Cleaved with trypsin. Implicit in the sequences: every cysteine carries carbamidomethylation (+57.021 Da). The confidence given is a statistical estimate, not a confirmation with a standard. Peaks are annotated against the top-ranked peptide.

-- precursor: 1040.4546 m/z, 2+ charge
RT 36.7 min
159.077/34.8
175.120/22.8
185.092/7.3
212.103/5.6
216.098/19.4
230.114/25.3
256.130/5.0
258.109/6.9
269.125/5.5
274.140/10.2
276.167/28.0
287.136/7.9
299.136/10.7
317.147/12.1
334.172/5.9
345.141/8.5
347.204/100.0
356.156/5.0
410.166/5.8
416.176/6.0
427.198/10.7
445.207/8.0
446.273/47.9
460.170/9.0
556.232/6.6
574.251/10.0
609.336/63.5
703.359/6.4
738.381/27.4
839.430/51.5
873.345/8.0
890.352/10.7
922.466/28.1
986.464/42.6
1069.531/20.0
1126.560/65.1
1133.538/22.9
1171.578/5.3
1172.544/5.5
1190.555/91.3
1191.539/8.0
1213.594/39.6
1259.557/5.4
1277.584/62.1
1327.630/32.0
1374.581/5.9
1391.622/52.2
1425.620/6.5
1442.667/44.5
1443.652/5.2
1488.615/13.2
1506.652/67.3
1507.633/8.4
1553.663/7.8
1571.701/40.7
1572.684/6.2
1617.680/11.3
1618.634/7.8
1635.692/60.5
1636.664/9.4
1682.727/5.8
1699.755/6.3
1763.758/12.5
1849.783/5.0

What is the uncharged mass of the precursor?
A neutral mass of 2078.895 Da follows from (m/z − 1.00728) × 2.

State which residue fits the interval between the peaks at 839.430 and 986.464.
Observed 147.034, residue mass 147.035, matched to methionine (M) with oxidation.

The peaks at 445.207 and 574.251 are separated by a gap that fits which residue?
The match is glutamate (E): gap 129.044, residue mass 129.043.

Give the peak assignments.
{"175.120": "y1", "276.167": "y2", "347.204": "y3", "446.273": "y4", "609.336": "y5", "738.381": "y6", "839.430": "y7", "986.464": "y8", "1133.538": "y9", "1190.555": "y10", "1277.584": "y11", "1391.622": "y12", "1506.652": "y13", "1635.692": "y14", "1763.758": "y15", "159.077": "b2", "230.114": "b3", "317.147": "b4", "445.207": "b5", "574.251": "b6", "890.352": "b9", "922.466": "y8-CH4SO", "1069.531": "y9-CH4SO", "1126.560": "y10-CH4SO", "1172.544": "y10-H2O", "1213.594": "y11-CH4SO", "1327.630": "y12-CH4SO", "1442.667": "y13-CH4SO", "1571.701": "y14-CH4SO", "1617.680": "y14-H2O", "1699.755": "y15-CH4SO", "212.103": "b3-H2O", "299.136": "b4-H2O", "427.198": "b5-H2O", "556.232": "b6-H2O", "216.098": "int SQ", "258.109": "int QE", "269.125": "int ASQ-H2O", "287.136": "int ASQ", "345.141": "int SQE", "416.176": "int ASQE", "460.170": "int SQED"}

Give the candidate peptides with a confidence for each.
1) SAASQEDNSGFM[Oxidation]TEYVATR	high, 99%

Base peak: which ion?
The ion y3 accounts for m/z 347.204: the last 3 residues (ATR), charge 1+.

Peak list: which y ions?
y1, y2, y3, y4, y5, y6, y7, y8, y9, y10, y11, y12, y13, y14 and y15.

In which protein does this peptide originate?
Mitogen-activated protein kinase (mak2, A0A8S8ZLN6), residues 168 to 186; number of other genes with the same peptide: 2.